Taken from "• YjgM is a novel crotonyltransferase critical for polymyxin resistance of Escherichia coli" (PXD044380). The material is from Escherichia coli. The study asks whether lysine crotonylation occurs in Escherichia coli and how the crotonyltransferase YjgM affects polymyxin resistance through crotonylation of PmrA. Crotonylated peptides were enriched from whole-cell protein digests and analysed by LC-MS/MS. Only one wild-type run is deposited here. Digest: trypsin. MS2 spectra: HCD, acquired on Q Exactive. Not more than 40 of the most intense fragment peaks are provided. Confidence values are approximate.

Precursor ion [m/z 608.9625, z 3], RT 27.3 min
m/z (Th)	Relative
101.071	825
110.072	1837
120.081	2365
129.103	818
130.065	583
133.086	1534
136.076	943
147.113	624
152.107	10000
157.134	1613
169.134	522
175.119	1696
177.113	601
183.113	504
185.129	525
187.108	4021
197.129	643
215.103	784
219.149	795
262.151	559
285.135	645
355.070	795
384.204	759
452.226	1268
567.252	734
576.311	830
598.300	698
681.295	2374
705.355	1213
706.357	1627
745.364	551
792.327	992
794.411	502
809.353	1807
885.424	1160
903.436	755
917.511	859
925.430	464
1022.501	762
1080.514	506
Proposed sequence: DVFVHFSAIQNDNYR, probability 0.99
Modifications: none; Molecular formula: C82H117N23O25; Calculated mass: 1823.8591 Da; Precursor mass error: +3.6 ppm; Explained intensity: 53%; Bonds covered: 9 of 14; Taxon: Escherichia coli; Order taken from the database: D1-V2, F3-H5, S7-A8, N13-Y14
Annotation: 101.071 [Q immonium]; 110.072 [H immonium]; 120.081 [F immonium]; 136.076 [Y immonium]; 157.134 [int AI-CO]; 175.119 [y(1)]; 185.129 [int AI]; 187.108 [a(2)]; 215.103 [b(2)]; 285.135 [int HF]; 384.204 [int FVH]; 452.226 [y(3)]; 567.252 [y(4)]; 598.300 [b(5)]; 681.295 [y(5)]; 745.364 [b(6)]; 792.327 [y(6)-NH3]; 809.353 [y(6)]; 885.424 [b(8)-H2O]; 903.436 [b(8)]; 1080.514 [y(9)]